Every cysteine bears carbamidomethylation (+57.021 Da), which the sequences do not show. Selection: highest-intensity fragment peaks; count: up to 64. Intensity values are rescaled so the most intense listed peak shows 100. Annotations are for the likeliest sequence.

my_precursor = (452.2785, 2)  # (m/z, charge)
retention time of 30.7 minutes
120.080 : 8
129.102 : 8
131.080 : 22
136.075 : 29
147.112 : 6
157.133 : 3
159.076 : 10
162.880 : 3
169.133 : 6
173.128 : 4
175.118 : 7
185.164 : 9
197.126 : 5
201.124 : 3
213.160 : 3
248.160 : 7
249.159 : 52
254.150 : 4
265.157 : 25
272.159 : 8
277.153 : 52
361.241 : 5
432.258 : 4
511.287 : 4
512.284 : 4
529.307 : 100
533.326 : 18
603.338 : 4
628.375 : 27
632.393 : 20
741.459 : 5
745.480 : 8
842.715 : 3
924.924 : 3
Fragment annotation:
y1 147.112
y2 248.160
y3 361.241
y5 533.326
y6 632.393
y7 745.480
b2 159.076
b3 272.159
y1-H2O 129.102
b3-H2O 254.150
a2 131.080
Suggested sequence: SAIVTALTK
Est. probability: 0.99
Competing matches: none in contention
Modified residues: none
Formula: C40H74N10O13
Theoretical neutral mass: 902.5437 Da
Error: -1.4 ppm
Intensity explained: 24%
Cleavages seen: 6 of 8
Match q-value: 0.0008
Measured neutral mass: 902.542 Da
Stretches of unproven order: S1-A2, T5-A6

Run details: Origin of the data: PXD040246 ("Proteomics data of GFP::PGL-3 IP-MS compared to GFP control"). The sample material stems from Caenorhabditis elegans. Recorded for this sample: material: embryos; treatment: heat stress (26 °C); extract: GFP-Trap immunoprecipitation. Enzyme used for proteolysis: trypsin. Instrument = Orbitrap Exploris 480; fragmentation = HCD.